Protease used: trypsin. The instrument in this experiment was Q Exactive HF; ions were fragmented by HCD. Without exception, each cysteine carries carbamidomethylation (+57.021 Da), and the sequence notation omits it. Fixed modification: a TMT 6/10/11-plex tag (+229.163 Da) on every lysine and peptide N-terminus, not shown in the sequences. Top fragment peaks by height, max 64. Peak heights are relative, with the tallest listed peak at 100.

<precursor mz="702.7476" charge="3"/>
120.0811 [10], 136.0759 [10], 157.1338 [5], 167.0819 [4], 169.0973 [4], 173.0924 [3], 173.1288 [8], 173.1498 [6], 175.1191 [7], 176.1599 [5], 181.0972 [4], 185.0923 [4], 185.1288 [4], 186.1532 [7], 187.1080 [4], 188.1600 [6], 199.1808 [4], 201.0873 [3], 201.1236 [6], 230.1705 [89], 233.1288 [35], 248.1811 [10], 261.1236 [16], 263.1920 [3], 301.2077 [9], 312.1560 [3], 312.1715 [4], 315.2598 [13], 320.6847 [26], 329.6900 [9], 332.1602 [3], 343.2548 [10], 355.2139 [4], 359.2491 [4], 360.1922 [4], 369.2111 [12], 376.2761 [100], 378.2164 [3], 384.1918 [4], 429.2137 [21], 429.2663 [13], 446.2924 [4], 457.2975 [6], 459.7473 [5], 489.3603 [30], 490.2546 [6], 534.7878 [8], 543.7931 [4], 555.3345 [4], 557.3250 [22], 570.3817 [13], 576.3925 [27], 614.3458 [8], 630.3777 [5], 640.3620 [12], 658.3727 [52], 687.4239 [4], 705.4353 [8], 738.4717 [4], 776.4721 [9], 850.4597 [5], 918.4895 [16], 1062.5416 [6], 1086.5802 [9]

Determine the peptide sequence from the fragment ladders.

The precursor ion (m/z 702.7476, charge 3+) has a neutral mass of 2105.221 Da.

With water plus a proton (19.018) as the starting point, the y ladder from the C-terminus reads:
y1 376.2761: +357.2583 = K(+229.16)
y2 489.3603: +113.0842 = L/I
y3 576.3925: +87.0322 = S
y4 705.4353: +129.0428 = E
y5 776.4721: +71.0368 = A
Last y -> MH+ (whole peptide): 1329.76 = residues not identified by this step

b ions in order from the N-terminus, measured from a proton (1.007):
b1 301.2077: +300.2004 = A with the terminal +229.16
b2 429.2663: +128.0586 = Q
b3 557.3250: +128.0587 = Q
b4 658.3727: +101.0477 = T
b6 918.4895: +260.1168 = a mass that would fit L/I + M(+15.99), or P + Y

b 918.4895 plus y 776.4721 differs from the neutral mass plus two protons by 412.27 = residues not identified by this step

Result: AQQT[260.1168 Da][412.27 Da]AESLK, incomplete where a mass is shown. Any L could be I.

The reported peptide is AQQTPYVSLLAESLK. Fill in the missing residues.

PY weighs 260.116, for the gap of 260.1168.
VSLL weighs 412.269, for the gap of 412.27.
Peptide mass: 2105.214 Da (calculated).

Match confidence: 0.99
Fragment matches: y1+ at 376.2761; cleaved tag at 230.1705; b4+ at 658.3727; int PY-CO at 233.1288; y2+ at 489.3603; y3+ at 576.3925; b3+ at 557.3250; b6+ at 918.4895; int PY at 261.1236; b2+ at 429.2663; b4-H2O+ at 640.3620; immonium Y at 136.0759; y5+ at 776.4721; b1+ at 301.2077; b8-H2O+ at 1086.5802; y4+ at 705.4353; int SL-CO at 173.1288; int SL at 201.1236; int LA-CO at 157.1338; a4+ at 630.3777; int PYV at 360.1922; y4-H2O+ at 687.4239; int VS-H2O at 169.0973; int LA at 185.1288; int VS at 187.1080; y1-NH3+ at 359.2491; int AE at 201.0873; int AE-CO at 173.0924